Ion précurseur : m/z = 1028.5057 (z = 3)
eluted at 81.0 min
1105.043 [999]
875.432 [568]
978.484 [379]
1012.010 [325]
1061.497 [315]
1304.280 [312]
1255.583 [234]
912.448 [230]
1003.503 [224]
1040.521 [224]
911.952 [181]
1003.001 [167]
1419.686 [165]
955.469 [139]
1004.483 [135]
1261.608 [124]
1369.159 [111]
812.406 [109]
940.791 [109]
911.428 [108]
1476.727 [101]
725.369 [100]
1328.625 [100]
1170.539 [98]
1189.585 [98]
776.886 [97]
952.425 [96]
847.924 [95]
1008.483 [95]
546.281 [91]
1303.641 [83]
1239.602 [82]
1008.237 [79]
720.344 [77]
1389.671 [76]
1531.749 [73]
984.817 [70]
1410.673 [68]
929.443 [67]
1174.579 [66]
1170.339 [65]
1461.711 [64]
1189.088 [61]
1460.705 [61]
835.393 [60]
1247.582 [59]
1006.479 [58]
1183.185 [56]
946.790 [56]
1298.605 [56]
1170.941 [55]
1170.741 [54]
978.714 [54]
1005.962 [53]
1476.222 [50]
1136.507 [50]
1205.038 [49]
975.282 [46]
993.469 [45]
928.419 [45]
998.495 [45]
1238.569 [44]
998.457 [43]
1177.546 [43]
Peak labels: 875.432 -> y8, 1004.483 -> y9 +E, 1061.497 -> y10 +G, 1174.579 -> y11 +L, 1261.608 -> y12 +S, 1389.671 -> y13 +Q, 1460.705 -> y14 +A, 1531.749 -> y15 +A, 720.344 -> b14(2+), 776.886 -> b15(2+) +L, 812.406 -> b16(2+) +A, 847.924 -> b17(2+) +A, 911.952 -> b18(2+) +Q, 955.469 -> b19(2+) +S, 1012.010 -> b20(2+) +L, 1040.521 -> b21(2+) +G, 1105.043 -> b22(2+) +E, 1189.088 -> b24(2+) +PA, 1239.602 -> b25(2+) +T, 1303.641 -> b26(2+) +Q, 1369.159 -> b27(2+) +M, 1419.686 -> b28(2+) +T, 1476.222 -> b29(2+) +L, 1003.001 -> b20-H2O(2+), 1003.503 -> b20-NH3(2+), 1410.673 -> b28-H2O(2+), 912.448 -> b18(2+)+i, 1189.585 -> b24(2+)+i, 1461.711 -> y14+i, 1476.727 -> b29(2+)+i
Possible sequences:
1. FNQAIAHPGEM(+15.99)VGALAAQSLGEPATQMTLN, probability 75%
2. FNQAIAHP(+15.99)GEMVGALAAQSLGEPATQMTLN, probability 20%
The peaks do not settle the modification site.
Protein: DNA-directed RNA polymerase II subunit RPB1 (Polr2a, P08775); Residues: 1076-1105; Measured neutral mass: 3082.495 Da

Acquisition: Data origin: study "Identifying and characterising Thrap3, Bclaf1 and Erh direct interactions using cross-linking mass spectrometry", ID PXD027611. The sample is from Mus musculus. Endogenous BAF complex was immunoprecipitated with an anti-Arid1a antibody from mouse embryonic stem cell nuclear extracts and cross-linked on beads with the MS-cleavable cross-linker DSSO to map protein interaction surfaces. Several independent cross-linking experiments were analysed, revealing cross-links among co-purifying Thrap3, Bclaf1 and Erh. Recorded for this sample: strain: mouse embryonic stem cells; material: nuclear extract; treatment: DSSO cross-linking; extract: anti-ARID1A immunoprecipitation, high-pH reversed-phase fractionated. The proteins were cleaved with trypsin. The fragmentation method was CID, and the measurements were made on Orbitrap Fusion Lumos.